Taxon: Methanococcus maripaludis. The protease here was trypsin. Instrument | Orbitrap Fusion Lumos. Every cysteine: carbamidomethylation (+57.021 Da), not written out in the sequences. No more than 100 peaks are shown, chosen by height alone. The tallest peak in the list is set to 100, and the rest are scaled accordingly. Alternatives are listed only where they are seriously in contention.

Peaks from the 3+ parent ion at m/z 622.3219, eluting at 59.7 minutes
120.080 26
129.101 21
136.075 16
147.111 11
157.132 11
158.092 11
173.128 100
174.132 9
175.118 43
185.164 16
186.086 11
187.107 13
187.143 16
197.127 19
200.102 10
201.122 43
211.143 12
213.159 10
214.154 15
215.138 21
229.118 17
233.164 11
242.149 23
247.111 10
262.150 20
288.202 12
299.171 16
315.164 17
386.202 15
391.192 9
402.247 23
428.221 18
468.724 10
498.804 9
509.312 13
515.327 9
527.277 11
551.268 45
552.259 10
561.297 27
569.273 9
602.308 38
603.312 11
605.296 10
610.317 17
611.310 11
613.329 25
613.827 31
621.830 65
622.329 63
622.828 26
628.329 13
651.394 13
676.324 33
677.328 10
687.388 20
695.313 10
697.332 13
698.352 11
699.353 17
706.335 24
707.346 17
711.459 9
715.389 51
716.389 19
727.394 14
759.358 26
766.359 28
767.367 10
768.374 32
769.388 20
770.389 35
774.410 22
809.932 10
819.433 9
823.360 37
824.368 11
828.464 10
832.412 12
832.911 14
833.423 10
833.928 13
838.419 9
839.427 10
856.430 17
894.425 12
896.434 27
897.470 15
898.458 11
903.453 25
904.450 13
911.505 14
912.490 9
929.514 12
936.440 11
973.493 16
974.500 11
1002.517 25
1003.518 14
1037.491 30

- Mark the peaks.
  175.118 = y1 +R, 262.150 = y2 +S, 391.192 = y3 +E, 561.297 = y5 +GL, 676.324 = y6 +D, 823.360 = y7 +M(ox), 936.440 = y8 +L, 468.724 = y8^2, 1037.491 = y9 +T, 602.308 = b5, 715.389 = b6 +L, 828.464 = b7 +L, 929.514 = b8 +T, 158.092 = y1-NH3, 759.358 = y7-CH4SO, 973.493 = y9-CH4SO, 651.394 = b6-CH4SO, 911.505 = b8-H2O, 912.490 = b8-NH3, 299.171 = internal-VAQ, 603.312 = b5+i, 677.328 = y6+i, 716.389 = b6+i, 824.368 = y7+i, 974.500 = y9-CH4SO+i

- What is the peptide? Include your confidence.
  - RM(ox)VAQLLTLM(ox)DGLESR (99%)

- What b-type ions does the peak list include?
  b5, b6, b7 and b8.

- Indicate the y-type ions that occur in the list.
  y1, y2, y3, y5, y6, y7, y8 and y9.

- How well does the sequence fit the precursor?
  With a calculated m/z of 622.3255, the error comes to -5.8 ppm.